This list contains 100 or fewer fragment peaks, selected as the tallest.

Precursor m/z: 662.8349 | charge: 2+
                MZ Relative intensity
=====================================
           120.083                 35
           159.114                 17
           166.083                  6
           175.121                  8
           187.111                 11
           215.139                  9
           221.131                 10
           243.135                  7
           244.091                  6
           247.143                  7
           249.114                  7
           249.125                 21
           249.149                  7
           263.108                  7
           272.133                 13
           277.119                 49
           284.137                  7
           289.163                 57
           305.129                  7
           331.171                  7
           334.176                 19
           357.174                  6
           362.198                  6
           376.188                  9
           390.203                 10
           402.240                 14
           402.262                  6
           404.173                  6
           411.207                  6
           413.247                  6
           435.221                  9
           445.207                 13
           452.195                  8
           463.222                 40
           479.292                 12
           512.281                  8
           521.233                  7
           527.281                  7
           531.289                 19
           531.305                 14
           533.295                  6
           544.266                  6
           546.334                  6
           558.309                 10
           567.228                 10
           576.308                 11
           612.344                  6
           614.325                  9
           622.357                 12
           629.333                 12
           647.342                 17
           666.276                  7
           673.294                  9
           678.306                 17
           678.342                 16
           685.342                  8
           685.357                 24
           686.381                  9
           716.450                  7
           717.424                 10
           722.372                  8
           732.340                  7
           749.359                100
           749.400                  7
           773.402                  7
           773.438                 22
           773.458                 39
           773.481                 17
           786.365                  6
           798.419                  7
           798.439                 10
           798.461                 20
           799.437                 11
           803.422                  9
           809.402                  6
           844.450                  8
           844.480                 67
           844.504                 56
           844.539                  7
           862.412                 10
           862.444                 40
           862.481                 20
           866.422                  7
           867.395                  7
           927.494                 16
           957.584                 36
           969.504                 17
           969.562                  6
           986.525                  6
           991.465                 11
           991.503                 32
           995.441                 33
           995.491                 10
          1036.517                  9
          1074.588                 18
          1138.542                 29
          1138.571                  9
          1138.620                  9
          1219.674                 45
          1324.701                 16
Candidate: SVFEIAM[Oxidation]ELNR
Confidence in the match: 99%
Calculated monoisotopic mass: 1323.6493 Da
Precursor mass error: +4.5 ppm
Matched intensity: 36%
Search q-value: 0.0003
Source protein: Lipoamide acyltransferase component of branched-chain alpha-keto acid dehydrogenase complex, mitochondrial (Dbt, P53395)
Residues: 366-376
Taxon: Mus musculus
Order not fixed by the main ion series: S1-V2
Peak assignments: 120.083 imm(F); 159.114 a2; 175.121 y1; 187.111 b2; 272.133 y2-NH3; 289.163 y2; 334.176 b3; 376.188 internal VFE; 390.203 internal FEI; 402.240 y3; 445.207 b4-H2O; 463.222 b4; 531.289 y4; 576.308 b5; 614.325 y5-CH4SO; 629.333 b6-H2O; 647.342 b6; 732.340 y6-NH3; 749.359 y6; 844.450 y7-H2O; 862.444 y7; 927.494 y8-CH4SO; 991.503 y8; 1036.517 b9; 1138.542 y9

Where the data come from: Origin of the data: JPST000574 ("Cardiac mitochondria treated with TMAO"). Biological source: Mus musculus. Recorded for this sample: run type: fraction series; material: cardiac mitochondria; extract: SDS-PAGE in-gel tryptic digest. Proteolysis: trypsin. Instrument used: TripleTOF 5600.